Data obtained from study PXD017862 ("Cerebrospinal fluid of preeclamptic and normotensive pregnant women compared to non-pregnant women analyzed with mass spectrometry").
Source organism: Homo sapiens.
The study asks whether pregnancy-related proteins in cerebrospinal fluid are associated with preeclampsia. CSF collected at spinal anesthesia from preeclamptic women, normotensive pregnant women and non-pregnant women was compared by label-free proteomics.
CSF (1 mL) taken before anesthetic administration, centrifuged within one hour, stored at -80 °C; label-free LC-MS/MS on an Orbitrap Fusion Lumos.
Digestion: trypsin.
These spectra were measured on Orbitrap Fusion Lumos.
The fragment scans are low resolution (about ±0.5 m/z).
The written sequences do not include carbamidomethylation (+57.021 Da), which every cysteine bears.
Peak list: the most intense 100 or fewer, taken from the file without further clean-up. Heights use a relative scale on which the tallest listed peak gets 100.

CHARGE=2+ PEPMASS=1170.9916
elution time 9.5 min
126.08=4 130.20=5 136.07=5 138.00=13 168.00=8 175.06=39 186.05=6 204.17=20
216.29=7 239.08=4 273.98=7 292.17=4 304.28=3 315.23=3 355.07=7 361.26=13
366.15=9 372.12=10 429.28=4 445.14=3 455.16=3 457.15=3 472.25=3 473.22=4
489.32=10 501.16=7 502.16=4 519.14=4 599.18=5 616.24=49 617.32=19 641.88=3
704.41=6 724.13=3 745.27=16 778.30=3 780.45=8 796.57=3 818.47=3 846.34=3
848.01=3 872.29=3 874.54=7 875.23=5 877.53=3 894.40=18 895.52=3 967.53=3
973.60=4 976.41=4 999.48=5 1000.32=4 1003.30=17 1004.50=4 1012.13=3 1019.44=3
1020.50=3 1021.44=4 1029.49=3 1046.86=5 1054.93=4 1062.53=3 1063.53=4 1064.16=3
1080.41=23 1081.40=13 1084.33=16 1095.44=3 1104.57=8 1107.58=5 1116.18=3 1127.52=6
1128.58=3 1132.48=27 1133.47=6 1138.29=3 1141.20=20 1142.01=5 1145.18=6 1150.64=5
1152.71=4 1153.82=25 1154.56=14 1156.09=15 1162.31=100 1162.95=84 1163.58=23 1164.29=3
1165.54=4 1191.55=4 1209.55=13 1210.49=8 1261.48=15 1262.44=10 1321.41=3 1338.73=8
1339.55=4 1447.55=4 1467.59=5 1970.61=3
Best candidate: SQREDEEEEEGENYQKGER [99%]
Modified residues: none; Share of listed intensity explained: 60%; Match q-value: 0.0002; Protein match: Secretogranin-1 (CHGB, P05060); Location: 160-178; Organism: Homo sapiens; Neutral mass: 2339.969 Da
Annotation: 175.06 y1, 304.28 y2, 361.26 y3, 489.32 y4, 617.32 y5, 780.45 y6, 894.40 y7, 1080.41 y9, 1209.55 y10, 1338.73 y11, 1467.59 y12, 1127.52 y18^2, 372.12 b3, 501.16 b4, 616.24 b5, 745.27 b6, 1003.30 b8, 1132.48 b9, 1261.48 b10, 1447.55 b12, 472.25 y4-NH3, 1062.53 y9-H2O, 1191.55 y10-H2O, 355.07 b3-NH3, 599.18 b5-NH3, 473.22 a4, 846.34 a7, 1162.31 p-H2O^2, 1162.95 p-NH3^2, 136.07 Imm-Y, 895.52 y7 M+1, 1004.50 b8 M+1, 1081.40 y9 M+1, 1133.47 b9 M+1, 1210.49 y10 M+1, 1262.44 b10 M+1, 1339.55 y11 M+1